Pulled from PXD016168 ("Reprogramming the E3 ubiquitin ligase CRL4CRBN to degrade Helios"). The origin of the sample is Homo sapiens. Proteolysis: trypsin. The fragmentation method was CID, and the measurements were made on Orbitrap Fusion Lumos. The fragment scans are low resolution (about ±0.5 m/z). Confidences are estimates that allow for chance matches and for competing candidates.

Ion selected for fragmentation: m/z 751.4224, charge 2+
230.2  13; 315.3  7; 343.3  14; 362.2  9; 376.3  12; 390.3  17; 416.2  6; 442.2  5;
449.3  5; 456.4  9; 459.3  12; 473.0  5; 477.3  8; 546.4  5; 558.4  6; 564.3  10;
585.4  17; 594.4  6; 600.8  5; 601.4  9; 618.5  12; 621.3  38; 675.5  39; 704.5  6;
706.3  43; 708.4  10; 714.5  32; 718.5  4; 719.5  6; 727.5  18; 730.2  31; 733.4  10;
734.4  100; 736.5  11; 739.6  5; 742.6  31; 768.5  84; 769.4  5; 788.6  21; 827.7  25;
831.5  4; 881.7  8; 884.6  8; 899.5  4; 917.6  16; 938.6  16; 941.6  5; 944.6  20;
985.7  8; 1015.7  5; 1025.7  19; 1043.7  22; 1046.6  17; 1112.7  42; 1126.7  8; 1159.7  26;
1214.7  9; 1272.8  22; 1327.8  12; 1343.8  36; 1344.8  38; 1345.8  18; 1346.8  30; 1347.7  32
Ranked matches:
1. [TMT6plex]-C[Carbamidomethyl]SSGIPLVGNLR (99%)
PTMs: a TMT 6/10/11-plex tag on the N-terminus and carbamidomethylation on C1; Chemical formula: C61[13C]4H113N18[15N]O19S; Precursor mass error: +1.1 ppm; Share of listed intensity explained: 43%; Cleavages seen: 10 of 11; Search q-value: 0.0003; Precursor neutral mass: 1500.830 Da
Labelled peaks: 362.2 (a1), 390.3 (b1), 442.2 (y4-NH3), 449.3 (a2), 459.3 (b2-H2O or y4), 477.3 (b2), 546.4 (b3-H2O), 558.4 (y5), 564.3 (b3), 621.3 (b4), 734.4 (b5), 742.6 (p-H2O++), 768.5 (y7), 769.4 (y7 iso1), 831.5 (b6), 881.7 (y8), 938.6 (y9), 944.6 (b7), 1015.7 (a8), 1025.7 (y10 or b8-H2O), 1043.7 (b8), 1112.7 (y11), 1214.7 (b10), 1327.8 (b11)